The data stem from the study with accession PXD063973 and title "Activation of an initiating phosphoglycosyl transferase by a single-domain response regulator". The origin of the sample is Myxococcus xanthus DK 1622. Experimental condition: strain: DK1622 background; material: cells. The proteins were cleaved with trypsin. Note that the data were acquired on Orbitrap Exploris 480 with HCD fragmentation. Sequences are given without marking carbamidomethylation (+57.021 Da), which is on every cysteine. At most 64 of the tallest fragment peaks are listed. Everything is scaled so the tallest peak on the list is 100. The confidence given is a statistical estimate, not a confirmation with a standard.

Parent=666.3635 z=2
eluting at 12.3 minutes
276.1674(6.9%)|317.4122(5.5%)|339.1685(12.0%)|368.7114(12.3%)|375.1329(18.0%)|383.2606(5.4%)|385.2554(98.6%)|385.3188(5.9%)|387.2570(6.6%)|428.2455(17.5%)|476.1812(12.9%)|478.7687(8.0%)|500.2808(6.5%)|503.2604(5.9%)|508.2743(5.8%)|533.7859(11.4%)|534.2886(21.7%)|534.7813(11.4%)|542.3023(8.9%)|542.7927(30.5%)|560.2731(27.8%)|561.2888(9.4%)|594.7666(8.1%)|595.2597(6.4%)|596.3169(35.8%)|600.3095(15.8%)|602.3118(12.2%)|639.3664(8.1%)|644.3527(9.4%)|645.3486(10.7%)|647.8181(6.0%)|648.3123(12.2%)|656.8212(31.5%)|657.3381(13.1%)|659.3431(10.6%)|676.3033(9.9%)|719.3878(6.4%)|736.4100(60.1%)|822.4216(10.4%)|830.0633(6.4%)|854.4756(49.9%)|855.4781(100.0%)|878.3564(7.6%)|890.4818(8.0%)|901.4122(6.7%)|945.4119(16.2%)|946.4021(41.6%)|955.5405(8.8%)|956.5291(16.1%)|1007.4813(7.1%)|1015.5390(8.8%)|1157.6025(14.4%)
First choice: (pyro)-QVQTRPPPQAAR
Match confidence: 0.99
Next best: none found
Calculated monoisotopic mass: 1330.7106 Da | Mass error: +1.4 ppm | Matched intensity: 20% | Bond coverage: 6 of 11 | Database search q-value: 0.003 | Neutral mass: 1330.712 Da
Annotation:
b3: 339.1685
y7²⁺: 368.7114
b9²⁺: 508.2743
b10-H2O²⁺: 534.7813
y5: 542.3023
b5: 596.3169
y6: 639.3664
y7-NH3: 719.3878
y7: 736.4100
b9: 1015.5390
b11: 1157.6025
Likely co-fragmented peptide: MDQTPEKDPLR/2 at m/z 665.33, with b3 375.1329, y3 385.2554, b4 476.1812, y7 854.4756